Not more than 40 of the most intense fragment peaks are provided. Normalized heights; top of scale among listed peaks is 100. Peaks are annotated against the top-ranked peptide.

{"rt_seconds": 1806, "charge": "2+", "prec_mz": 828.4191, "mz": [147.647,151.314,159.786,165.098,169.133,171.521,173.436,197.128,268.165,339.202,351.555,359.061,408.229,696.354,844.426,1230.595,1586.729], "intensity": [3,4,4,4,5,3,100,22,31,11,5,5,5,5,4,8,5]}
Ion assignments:
  696.35 y6
  1230.60 y12
  197.13 b2
  268.17 b3
  339.20 b4
  169.13 a2
Match: [+26.0157]-LGAASGSATAFSYDLAK - speculative
Measured neutral mass: 1654.824 Da

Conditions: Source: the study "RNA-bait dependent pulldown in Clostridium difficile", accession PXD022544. Species of origin: Clostridioides difficile 630. Sample details: strain: 630; material: cell lysate; extract: RNA-bait pull-down eluate (streptavidin beads). Cleavage enzyme: trypsin. Data were collected with HCD fragmentation on Orbitrap Fusion.